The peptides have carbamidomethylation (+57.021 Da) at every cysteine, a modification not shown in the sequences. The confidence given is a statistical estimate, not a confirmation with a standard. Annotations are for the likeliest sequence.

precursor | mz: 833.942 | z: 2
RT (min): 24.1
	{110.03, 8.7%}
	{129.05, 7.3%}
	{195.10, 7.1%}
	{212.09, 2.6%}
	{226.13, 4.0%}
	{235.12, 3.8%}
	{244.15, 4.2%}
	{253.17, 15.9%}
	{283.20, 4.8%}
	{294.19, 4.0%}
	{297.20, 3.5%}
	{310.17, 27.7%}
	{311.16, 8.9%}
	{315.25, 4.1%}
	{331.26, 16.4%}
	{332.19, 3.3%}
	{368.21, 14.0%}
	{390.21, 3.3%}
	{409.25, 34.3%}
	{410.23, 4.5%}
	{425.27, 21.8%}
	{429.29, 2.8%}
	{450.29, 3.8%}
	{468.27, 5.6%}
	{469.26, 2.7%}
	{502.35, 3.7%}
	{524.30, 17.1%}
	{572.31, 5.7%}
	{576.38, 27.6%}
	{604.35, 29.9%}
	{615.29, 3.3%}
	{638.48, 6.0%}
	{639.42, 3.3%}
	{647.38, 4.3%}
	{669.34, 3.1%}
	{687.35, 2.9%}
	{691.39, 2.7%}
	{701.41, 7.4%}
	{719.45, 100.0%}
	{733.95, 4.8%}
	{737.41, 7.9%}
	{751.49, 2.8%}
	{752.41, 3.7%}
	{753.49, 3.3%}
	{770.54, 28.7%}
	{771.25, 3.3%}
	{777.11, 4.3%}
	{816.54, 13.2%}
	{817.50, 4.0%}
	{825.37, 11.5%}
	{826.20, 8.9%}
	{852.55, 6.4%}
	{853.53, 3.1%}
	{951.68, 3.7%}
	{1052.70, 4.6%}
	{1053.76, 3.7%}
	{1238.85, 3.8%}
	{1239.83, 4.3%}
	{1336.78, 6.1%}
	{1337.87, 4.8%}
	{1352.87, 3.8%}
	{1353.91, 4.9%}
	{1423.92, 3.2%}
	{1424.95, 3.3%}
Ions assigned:
* 331.26 = y3
* 638.48 = y6
* 751.49 = y7
* 852.55 = y8
* 951.68 = y9
* 1052.70 = y10
* 1238.85 = y12
* 1352.87 = y13
* 1423.92 = y14
* 244.15 = b2
* 315.25 = b3
* 429.29 = b4
* 615.29 = b6
* 1336.78 = b13
* 450.29 = y4-H2O
* 226.13 = b2-H2O
* 297.20 = b3-H2O
* 110.03 = imm. H
* 639.42 = y6 iso1
* 853.53 = y8 iso1
* 1053.76 = y10 iso1
* 1337.87 = b13 iso1
* 1424.95 = y14 iso1
Sequence: DKANGETVTIGIHPSK
Posterior probability: 0.99
Modifications: none
Theoretical neutral mass: 1665.8686 Da
Share of listed intensity explained: 19%
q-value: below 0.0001
Protein match: Ribosomal protein RPL26 (RPL26, A0A125YI80)
Position in protein: 87-102
Organism: Toxoplasma gondii
Precursor neutral mass: 1665.869 Da
Residues the ladder does not order: D1-K2, G5-E6, G11-H13, P14-K16

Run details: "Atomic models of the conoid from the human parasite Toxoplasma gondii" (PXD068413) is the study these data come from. Organism(s): Toxoplasma gondii. Proteolysis was carried out with trypsin. Run on Orbitrap Eclipse. Low-resolution MS/MS; allow 0.5 m/z on fragment masses.